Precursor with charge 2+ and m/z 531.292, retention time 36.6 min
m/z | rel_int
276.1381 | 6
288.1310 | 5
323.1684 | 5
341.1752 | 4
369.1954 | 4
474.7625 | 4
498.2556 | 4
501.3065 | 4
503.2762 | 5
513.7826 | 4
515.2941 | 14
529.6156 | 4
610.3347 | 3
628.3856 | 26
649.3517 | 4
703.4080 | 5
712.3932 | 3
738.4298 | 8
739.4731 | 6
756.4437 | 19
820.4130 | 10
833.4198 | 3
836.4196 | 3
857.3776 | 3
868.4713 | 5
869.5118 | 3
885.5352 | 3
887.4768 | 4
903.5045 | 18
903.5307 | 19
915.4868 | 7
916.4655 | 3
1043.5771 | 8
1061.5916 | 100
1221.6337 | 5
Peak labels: 515.2941 -> y4+, 628.3856 -> y5+ +I, 756.4437 -> y6+ +Q, 903.5045 -> y7+ +F, 341.1752 -> y3-H2O+, 738.4298 -> y6-H2O+, 288.1310 -> b3-H2O+
Likeliest peptide: GTFQIRPDK
Match probability: 99%
Chemical formula: C47H76N14O14; Intensity explained: 29%; Bond coverage: 4 of 8

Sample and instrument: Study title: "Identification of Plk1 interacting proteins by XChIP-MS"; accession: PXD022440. Sample from Xenopus laevis. The sample: material: chromatin immunoprecipitate from sperm nuclei replicated in egg extract; extract: formaldehyde cross-linked chromatin immunoprecipitation, in-gel tryptic digest. Proteolysis was carried out with trypsin. Instrument of acquisition: TripleTOF 4600.